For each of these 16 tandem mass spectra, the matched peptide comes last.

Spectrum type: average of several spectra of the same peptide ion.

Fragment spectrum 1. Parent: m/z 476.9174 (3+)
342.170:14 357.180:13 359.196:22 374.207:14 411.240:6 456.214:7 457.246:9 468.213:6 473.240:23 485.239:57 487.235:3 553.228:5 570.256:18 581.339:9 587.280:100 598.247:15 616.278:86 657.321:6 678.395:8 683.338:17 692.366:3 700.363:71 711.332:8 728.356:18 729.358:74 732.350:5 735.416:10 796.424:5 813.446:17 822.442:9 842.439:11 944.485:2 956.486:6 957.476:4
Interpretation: RAEQMLINNPSR
Probability correct: 99%
Alternative assignments: none
What each peak is:
ion	m/z
y3	359.20
y4	473.24
y5	587.28
y6	700.36
y7	813.45
y8	944.49
b3	357.18
b4	485.24
b5	616.28
b6	729.36
b7	842.44
b8	956.49
y3-NH3	342.17
y4-NH3	456.21
y5-NH3	570.26
y6-NH3	683.34
y7-NH3	796.42
b4-NH3	468.21
a4	457.25
b8 M+1	957.48

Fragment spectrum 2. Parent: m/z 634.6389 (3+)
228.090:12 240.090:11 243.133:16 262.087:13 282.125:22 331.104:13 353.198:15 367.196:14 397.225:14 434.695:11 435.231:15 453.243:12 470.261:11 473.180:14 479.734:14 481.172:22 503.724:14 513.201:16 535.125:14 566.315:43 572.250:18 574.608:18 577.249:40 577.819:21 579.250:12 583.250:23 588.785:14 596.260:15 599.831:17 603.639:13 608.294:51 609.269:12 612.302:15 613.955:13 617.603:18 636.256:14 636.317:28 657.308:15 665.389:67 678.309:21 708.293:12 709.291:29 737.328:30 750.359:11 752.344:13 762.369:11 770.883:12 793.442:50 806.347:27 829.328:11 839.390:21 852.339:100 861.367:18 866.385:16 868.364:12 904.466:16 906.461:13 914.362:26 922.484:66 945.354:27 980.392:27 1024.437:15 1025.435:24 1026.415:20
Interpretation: TLHTIVQEQGSMDNNSK
Probability correct: 99%
Alternative assignments: none
What each peak is:
ion	m/z
y5	577.25
y6	708.29
y8	852.34
y9	980.39
b4	453.24
b5	566.32
b6	665.39
b7	793.44
b7 2+	397.23
b8	922.48
b4-H2O	435.23
b8-H2O	904.47
b11-H2O 2+	588.79
internal-IVQE	470.26

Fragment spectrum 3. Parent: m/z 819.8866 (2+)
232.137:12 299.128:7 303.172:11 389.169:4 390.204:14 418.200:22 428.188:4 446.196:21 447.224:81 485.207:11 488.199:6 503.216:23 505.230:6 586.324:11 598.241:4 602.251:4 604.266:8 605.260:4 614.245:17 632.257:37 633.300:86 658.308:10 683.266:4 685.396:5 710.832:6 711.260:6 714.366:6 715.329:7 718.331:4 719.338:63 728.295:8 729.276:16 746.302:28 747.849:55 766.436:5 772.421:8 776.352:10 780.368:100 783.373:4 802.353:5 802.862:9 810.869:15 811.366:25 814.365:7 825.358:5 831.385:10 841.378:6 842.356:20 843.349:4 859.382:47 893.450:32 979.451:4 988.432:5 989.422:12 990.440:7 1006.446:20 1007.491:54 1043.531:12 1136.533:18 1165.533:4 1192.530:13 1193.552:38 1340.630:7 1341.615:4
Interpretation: SGGPFGENIFWGSAGR
Probability correct: 99%
Alternative assignments: none
What each peak is:
ion	m/z
y2	232.14
y3	303.17
y4	390.20
y5	447.22
y6	633.30
y7	780.37
y8	893.45
y9	1007.49
y10	1136.53
y11	1193.55
y12	1340.63
y13 2+	719.34
y14 2+	747.85
y15 2+	776.35
b4	299.13
b5	446.20
b6	503.22
b7	632.26
b8	746.30
b9	859.38
b10	1006.45
b11	1192.53
y13-NH3 2+	710.83
b5-H2O	428.19
b6-H2O	485.21
b7-H2O	614.25
b8-H2O	728.30
b8-NH3	729.28
b9-H2O	841.38
b9-NH3	842.36
b10-H2O	988.43
b10-NH3	989.42
a5	418.20
a7	604.27
a9	831.39
parent-H2O 2+	810.87
parent-NH3 2+	811.37
internal-PFGENI	658.31
a7 M+1	605.26
b9-NH3 M+1	843.35
b10-NH3 M+1	990.44
y12 M+1	1341.62

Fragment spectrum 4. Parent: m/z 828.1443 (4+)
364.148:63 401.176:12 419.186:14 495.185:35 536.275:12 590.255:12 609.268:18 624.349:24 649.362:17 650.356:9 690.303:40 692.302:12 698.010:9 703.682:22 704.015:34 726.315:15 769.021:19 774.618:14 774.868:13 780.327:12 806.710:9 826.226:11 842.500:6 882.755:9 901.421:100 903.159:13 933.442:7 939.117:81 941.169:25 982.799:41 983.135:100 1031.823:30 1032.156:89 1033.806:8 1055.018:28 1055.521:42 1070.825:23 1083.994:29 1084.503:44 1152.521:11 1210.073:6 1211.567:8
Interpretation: TDFMLGDILHPAINWADKESHLDPDEMAK
Probability correct: 90%
Alternative assignments: none
What each peak is:
ion	m/z
y6	690.30
y19 2+	1083.99
y20 2+	1152.52
y24 3+	901.42
y25 3+	939.12
y26 3+	982.80
y27 3+	1031.82
b3	364.15
b4	495.19
b7	780.33
b19 2+	1084.50
b5-H2O	590.26
y26 3+ M+1	983.14
y27 3+ M+1	1032.16

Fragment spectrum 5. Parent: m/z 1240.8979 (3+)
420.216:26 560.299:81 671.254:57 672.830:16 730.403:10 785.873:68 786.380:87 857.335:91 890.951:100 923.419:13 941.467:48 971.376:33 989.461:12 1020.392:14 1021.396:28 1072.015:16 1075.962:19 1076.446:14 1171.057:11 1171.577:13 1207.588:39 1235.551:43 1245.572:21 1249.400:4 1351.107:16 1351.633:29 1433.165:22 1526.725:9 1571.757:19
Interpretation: SDNPDAAWYTQMEAC[Carbamidomethyl]VTPLPEVSNQGEVAGGAVEK
Probability correct: 90%
Alternative assignments: none
What each peak is:
ion	m/z
y6	560.30
y8	730.40
y13	1245.57
y14 2+	672.83
y16 2+	785.87
y18 2+	890.95
y19 2+	941.47
y23 2+	1171.06
y26 2+	1351.11
b7	671.25
b8	857.34
b9	1020.39
y16 2+ M+1	786.38
y23 2+ M+1	1171.58

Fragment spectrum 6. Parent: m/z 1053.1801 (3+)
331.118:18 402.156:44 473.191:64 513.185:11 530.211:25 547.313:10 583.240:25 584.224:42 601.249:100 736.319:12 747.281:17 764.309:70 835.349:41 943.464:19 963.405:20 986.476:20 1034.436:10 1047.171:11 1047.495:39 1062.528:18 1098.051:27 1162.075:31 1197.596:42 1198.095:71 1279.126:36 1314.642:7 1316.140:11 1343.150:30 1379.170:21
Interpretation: SNEAAGAYAQAC[Carbamidomethyl]IDVATELNHPVIDIWTK
Probability correct: 90%
Alternative assignments: none
What each peak is:
ion	m/z
y4	547.31
y18 2+	1062.53
y19 2+	1098.05
y20 2+	1162.08
y21 2+	1197.60
y22 2+	1279.13
y23 2+	1314.64
y24 2+	1343.15
b3	331.12
b4	402.16
b5	473.19
b6	530.21
b7	601.25
b8	764.31
b9	835.35
b10	963.41
b11	1034.44
b6-NH3	513.19
b7-H2O	583.24
b7-NH3	584.22
b8-NH3	747.28
a8	736.32
parent-H2O 3+	1047.17
parent-NH3 3+	1047.50
y21 2+ M+1	1198.10

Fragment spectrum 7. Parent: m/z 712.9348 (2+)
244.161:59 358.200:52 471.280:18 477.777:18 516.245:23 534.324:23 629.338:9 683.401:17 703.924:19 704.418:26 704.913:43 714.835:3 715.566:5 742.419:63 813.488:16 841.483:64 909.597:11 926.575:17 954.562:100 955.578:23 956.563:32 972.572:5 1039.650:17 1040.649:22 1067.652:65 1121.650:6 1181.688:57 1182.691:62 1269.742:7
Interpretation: RPFDLLVIINPK
Probability correct: 99%
Alternative assignments: none
What each peak is:
ion	m/z
y2	244.16
y3	358.20
y4	471.28
y8	909.60
b4	516.25
b5	629.34
b6	742.42
b7	841.48
b8	954.56
b8 2+	477.78
b9	1067.65
b9 2+	534.32
b10	1181.69
a7	813.49
a8	926.58
a9	1039.65
parent-H2O 2+	703.92
parent-NH3 2+	704.42
parent-NH3 2+ M+1	704.91
b8 M+1	955.58
a9 M+1	1040.65
b10 M+1	1182.69

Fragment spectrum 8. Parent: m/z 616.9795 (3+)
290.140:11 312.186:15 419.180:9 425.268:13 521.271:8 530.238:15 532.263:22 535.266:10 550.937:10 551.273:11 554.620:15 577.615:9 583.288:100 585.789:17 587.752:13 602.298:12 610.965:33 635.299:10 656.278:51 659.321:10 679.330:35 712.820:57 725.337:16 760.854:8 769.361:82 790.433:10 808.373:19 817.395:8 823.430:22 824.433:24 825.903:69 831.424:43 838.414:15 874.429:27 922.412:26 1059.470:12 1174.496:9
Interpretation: TPILLHDHNEFLEDR
Probability correct: 99%
Alternative assignments: none
What each peak is:
ion	m/z
y2	290.14
y3	419.18
y4	532.26
y5	679.33
y6	808.37
y7	922.41
y8	1059.47
y8 2+	530.24
y9	1174.50
y9 2+	587.75
y10 2+	656.28
y11 2+	712.82
y12 2+	769.36
y13 2+	825.90
y13 3+	550.94
y14 2+	874.43
y14 3+	583.29
b3	312.19
b4	425.27
b7	790.43
b9 2+	521.27
b10 2+	585.79
b11 2+	659.32
y12-NH3 2+	760.85
y13-NH3 2+	817.40
parent-H2O 3+	610.97
y13 3+ M+1	551.27

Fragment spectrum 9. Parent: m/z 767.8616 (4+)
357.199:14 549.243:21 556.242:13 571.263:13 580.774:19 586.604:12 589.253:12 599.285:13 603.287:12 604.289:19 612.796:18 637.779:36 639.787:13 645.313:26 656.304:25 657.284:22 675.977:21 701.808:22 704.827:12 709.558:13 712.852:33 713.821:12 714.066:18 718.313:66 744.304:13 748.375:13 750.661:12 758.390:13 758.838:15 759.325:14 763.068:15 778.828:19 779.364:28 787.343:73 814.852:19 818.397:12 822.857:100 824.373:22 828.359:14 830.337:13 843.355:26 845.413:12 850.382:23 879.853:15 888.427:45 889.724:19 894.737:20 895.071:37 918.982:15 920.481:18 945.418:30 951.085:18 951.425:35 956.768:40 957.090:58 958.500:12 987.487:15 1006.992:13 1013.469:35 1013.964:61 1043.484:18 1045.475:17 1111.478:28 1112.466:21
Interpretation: SIWDSFAHVPGNIAGNQN[Deamidated]GDVAVDQYHR
Probability correct: 95%
Alternative assignments: none
What each peak is:
ion	m/z
y4	603.29
y5	718.31
y7	888.43
y8	987.49
y11 2+	637.78
y12 2+	701.81
y13 2+	758.84
y14 2+	787.34
y15 2+	822.86
y16 3+	586.60
y19 2+	1013.47
y19 3+	675.98
y25 3+	894.74
y26 3+	956.77
b5	589.25
b9	1043.48
b11 2+	599.29
b12 2+	656.30
b13 2+	712.85
b14 2+	748.38
y14-NH3 2+	778.83
b5-H2O	571.26
y25 3+ M+1	895.07
y26 3+ M+1	957.09
y19 2+ M+1	1013.96

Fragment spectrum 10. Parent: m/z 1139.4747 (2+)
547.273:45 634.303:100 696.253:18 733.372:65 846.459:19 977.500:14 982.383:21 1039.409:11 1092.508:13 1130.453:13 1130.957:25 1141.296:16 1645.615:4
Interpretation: SLDGYC[Carbamidomethyl]SC[Carbamidomethyl]ENDMLVSGTVDR
Probability correct: 90%
Alternative assignments: none
What each peak is:
ion	m/z
y5	547.27
y6	634.30
y7	733.37
y8	846.46
y9	977.50
y10	1092.51
y18 2+	1039.41
b6	696.25
parent-H2O 2+	1130.45
parent-NH3 2+	1130.96

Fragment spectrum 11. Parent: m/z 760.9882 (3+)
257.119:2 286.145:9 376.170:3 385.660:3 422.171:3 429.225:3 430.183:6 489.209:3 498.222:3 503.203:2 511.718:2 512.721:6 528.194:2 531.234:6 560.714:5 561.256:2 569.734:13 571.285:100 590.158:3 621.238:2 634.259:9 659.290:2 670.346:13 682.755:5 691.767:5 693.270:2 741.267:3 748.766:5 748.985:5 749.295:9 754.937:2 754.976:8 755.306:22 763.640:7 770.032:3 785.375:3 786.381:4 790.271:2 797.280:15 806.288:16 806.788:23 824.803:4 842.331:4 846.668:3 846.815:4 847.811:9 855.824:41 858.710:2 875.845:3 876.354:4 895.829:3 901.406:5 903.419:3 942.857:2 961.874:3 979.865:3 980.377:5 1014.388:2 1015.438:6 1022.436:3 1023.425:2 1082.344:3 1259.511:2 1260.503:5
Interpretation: QHQHQEAYDEDDDVPGGGQR
Probability correct: 90%
Alternative assignments: none
What each peak is:
ion	m/z
y6	571.29
y6 2+	286.15
y7	670.35
y8	785.38
y10	1015.44
y12	1259.51
y16 2+	875.85
b4	531.23
b5	659.29
b7 2+	430.18
b8	1022.44
b8 2+	511.72
b12 2+	748.77
b13 2+	806.29
b14 2+	855.82
y12-H2O 2+	621.24
b3-H2O	376.17
b4-H2O 2+	257.12
b6-H2O 2+	385.66
b7-NH3	842.33
b8-NH3 2+	503.20
b9-NH3 2+	560.71
b11-NH3 2+	682.76
b13-H2O 2+	797.28
b14-H2O 2+	846.82
b15-NH3 2+	895.83
parent-H2O 3+	754.98
parent-NH3 3+	755.31
b13 2+ M+1	806.79
y16 2+ M+1	876.35
b8 M+1	1023.43

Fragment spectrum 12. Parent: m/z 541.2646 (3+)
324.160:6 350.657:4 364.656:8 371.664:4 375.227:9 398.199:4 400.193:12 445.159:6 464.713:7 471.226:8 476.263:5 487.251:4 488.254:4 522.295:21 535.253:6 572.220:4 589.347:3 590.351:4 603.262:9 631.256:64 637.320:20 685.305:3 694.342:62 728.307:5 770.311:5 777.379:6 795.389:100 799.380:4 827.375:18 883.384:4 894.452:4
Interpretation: SVHFC[Carbamidomethyl]PVTGDFLSR
Probability correct: 99%
Alternative assignments: none
What each peak is:
ion	m/z
y3	375.23
y4	522.30
y5	637.32
y6	694.34
y7	795.39
y7 2+	398.20
y8	894.45
b3	324.16
b4	471.23
b5	631.26
b6	728.31
b6 2+	364.66
b7	827.38
b8 2+	464.71
y7-H2O	777.38
y9-H2O 2+	487.25
a5	603.26
a7	799.38
parent-H2O 3+	535.25
internal-HFC[Carbamidomethyl]	445.16

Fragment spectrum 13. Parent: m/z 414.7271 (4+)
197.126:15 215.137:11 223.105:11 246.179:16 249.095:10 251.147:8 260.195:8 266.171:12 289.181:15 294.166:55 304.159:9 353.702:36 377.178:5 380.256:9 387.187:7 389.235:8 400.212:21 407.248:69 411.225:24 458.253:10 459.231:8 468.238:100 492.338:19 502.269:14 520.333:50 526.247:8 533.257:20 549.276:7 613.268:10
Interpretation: RHIIGENDEFIGKK
Probability correct: 90%
Alternative assignments: none
What each peak is:
ion	m/z
b2	294.17
b3	407.25
b4	520.33
b5 2+	289.18
b6 2+	353.70
b8 2+	468.24
b3-H2O	389.24
b8-H2O 2+	459.23
a2	266.17
a4	492.34
internal-HI	251.15

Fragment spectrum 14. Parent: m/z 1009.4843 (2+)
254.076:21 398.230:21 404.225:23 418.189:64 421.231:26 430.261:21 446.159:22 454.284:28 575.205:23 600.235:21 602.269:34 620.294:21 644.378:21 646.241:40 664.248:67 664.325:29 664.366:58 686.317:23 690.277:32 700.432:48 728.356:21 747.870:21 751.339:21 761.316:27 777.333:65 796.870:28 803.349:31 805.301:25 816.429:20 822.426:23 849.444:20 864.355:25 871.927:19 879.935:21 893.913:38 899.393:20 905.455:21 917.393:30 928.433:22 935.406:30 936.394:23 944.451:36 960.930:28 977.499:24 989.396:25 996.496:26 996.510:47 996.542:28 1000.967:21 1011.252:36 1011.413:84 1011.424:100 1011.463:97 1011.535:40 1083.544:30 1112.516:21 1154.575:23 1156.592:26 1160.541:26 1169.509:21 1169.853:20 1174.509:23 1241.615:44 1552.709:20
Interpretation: SGDGFEAISASFGQPHVVVN
Probability correct: 99%
Alternative assignments: none
What each peak is:
ion	m/z
y4	430.26
y6	664.37
y8	849.44
y9	996.51
y10	1083.54
y11	1154.58
y12	1241.62
y17 2+	879.94
b7	664.25
b8	777.33
b9	864.36
b10	935.41
b12	1169.51
b18 2+	893.91
y18-H2O 2+	928.43
b5-H2O	446.16
b6-H2O	575.21
b7-H2O	646.24
b10-H2O	917.39
parent-NH3 2+	1000.97
b10 M+1	936.39

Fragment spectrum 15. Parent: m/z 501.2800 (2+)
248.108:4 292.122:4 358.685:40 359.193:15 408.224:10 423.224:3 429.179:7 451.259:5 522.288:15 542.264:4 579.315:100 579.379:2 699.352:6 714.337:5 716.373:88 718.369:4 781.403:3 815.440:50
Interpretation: SVVHGAYIR
Probability correct: 99%
Alternative assignments: none
What each peak is:
ion	m/z
y3	451.26
y4	522.29
y5	579.32
y6	716.37
y6 2+	358.69
y7	815.44
y7 2+	408.22
b4	423.22
b7	714.34
y6-NH3	699.35
internal-GAY	292.12
internal-HGAY	429.18
y6 2+ M+1	359.19

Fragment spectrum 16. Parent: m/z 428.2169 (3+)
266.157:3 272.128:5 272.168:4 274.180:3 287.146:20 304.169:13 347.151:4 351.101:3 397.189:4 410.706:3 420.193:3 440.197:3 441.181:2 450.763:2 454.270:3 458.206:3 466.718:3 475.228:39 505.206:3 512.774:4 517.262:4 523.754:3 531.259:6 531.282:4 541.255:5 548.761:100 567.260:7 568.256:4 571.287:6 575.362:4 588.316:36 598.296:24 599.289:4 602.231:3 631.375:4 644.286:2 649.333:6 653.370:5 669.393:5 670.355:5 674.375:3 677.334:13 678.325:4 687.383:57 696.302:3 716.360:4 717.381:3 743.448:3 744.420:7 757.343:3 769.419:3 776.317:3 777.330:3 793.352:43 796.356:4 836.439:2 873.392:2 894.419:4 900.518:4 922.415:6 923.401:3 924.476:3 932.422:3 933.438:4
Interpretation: SVFRPEFMNR
Probability correct: 99%
Alternative assignments: none
What each peak is:
ion	m/z
y3	420.19
y4	567.26
y5	696.30
y6	793.35
y7 2+	475.23
y8 2+	548.76
y9 2+	598.30
b6	716.36
y2-NH3	272.13
y7-NH3	932.42
y7-NH3 2+	466.72
internal-FR	304.17
internal-PEFM	505.21
y4 M+1	568.26

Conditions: The sample is from Zea mays. Fragment ions were generated by CID.